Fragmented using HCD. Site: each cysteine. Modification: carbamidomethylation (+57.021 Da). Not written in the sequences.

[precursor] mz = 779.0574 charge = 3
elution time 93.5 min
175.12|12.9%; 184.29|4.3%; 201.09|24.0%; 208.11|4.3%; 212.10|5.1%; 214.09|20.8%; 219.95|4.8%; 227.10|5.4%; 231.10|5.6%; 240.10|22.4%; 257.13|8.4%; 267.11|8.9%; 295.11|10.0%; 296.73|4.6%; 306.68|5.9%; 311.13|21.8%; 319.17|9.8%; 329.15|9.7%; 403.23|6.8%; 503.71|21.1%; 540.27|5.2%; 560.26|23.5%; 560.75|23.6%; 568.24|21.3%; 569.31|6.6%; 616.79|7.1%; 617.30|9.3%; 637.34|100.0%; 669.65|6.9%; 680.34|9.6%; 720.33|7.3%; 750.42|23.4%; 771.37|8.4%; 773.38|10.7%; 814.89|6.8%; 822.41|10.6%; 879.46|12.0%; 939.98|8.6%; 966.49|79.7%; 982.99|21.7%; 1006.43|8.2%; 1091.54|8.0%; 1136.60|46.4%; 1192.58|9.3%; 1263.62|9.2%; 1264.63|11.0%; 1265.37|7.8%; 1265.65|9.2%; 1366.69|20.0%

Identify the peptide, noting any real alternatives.
QQAEQLAAETEGISELPHVER
Estimated confidence: very high, 99%
Also possible: none found

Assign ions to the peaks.
175.12	y1
403.23	y3
637.34	y5
319.17	y5++
750.42	y6
879.46	y7
966.49	y8
1136.60	y10
1265.65	y11
1366.69	y12
939.98	y17++
257.13	b2
240.10	b2-NH3
311.13	b3-NH3
568.24	b5-NH3
680.34	b6-H2O
822.41	b8-H2O
773.38	precursor-NH3+++
201.09	internal-AE
231.10	internal-ET
329.15	internal-QAE

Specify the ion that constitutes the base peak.
Peak m/z 637.34 -> y5: the last 5 residues (PHVER), charge 1+.

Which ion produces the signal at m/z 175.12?
m/z 175.12: y1, the last residue (R), charge 1+.